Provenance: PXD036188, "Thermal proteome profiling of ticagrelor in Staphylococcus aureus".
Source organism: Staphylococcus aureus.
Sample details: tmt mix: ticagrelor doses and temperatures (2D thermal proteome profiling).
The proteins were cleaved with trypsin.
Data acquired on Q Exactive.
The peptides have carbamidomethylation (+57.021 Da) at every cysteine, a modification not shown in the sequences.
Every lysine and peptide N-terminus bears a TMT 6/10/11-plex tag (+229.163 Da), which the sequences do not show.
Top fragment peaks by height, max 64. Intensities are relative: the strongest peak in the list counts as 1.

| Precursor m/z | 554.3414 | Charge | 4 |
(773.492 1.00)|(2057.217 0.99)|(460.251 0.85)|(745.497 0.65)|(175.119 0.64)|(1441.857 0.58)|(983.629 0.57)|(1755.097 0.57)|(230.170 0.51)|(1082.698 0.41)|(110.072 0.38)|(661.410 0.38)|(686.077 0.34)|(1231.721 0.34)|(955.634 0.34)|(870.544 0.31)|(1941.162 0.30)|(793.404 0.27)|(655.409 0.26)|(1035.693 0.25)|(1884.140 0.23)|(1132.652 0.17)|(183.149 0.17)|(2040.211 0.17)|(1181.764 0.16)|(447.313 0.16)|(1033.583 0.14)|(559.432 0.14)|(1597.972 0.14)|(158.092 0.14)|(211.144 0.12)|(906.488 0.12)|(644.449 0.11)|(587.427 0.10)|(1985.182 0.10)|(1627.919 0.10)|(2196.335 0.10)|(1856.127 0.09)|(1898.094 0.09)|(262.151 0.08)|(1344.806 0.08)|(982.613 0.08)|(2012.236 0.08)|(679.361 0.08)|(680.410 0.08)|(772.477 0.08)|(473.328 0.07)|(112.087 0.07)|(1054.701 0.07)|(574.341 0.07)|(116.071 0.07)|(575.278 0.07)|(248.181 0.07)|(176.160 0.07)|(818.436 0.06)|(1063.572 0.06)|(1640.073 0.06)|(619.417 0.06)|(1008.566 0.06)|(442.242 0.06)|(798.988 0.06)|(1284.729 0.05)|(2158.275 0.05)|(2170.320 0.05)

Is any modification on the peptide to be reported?
Nope.

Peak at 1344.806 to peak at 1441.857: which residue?
The step is 97.051; proline (P) has residue mass 97.053 and matches it.

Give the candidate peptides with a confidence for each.
KGEPIVVTKDEGVR
ID confidence: 99%

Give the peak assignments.
112.087 = Imm-R-NH3 | 158.092 = y1-NH3 | 175.119 = y1 | 183.149 = internal PI-CO | 211.144 = internal PI | 230.170 = whole tag | 442.242 = y4-H2O | 460.251 = y4 | 559.432 = a1 | 574.341 = internal TKD | 575.278 = y5 | 587.427 = b1 | 644.449 = b2 | 745.497 = a3 | 773.492 = b3 | 870.544 = b4 | 955.634 = a5 | 983.629 = b5 | 1033.583 = y7 | 1054.701 = a6 | 1082.698 = b6 | 1132.652 = y8 | 1181.764 = b7 | 1231.721 = y9 | 1344.806 = y10 | 1441.857 = y11 | 1627.919 = y13 | 1640.073 = b9 | 1755.097 = b10 | 1884.140 = b11 | 1941.162 = b12

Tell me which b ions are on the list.
b1, b2, b3, b4, b5, b6, b7, b9, b10, b11 and b12.

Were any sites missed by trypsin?
Total missed: 2 (after K1 and K9).